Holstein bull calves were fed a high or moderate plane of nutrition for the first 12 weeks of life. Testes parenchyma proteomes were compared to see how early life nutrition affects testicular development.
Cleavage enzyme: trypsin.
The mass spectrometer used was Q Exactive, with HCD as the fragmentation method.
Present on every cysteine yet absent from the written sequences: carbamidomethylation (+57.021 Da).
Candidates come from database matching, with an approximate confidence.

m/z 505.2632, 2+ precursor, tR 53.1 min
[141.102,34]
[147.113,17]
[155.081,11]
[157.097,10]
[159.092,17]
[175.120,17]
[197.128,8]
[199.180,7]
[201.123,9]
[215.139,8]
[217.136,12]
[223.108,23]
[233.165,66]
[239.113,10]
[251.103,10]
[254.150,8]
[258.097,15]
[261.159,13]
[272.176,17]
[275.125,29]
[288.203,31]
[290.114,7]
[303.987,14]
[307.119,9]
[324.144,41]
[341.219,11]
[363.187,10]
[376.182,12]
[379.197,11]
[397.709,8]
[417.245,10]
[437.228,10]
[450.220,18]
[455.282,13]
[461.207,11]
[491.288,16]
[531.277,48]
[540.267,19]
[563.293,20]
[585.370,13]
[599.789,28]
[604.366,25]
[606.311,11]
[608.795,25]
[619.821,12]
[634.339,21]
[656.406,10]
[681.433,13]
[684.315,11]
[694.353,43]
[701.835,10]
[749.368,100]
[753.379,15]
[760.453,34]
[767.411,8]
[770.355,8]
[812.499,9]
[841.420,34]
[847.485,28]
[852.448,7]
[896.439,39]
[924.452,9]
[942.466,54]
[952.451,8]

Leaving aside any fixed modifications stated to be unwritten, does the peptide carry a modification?
The answer is no.

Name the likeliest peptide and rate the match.
LFDALSSEK - 0.99

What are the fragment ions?
147.113 [y1], 233.165 [a2], 261.159 [b2], 363.187 [y3], 376.182 [b3], 450.220 [y4], 563.293 [y5], 634.339 [y6], 749.368 [y7], 896.439 [y8]

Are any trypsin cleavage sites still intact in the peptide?
Missed cleavages: none.

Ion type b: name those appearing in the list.
b2 and b3.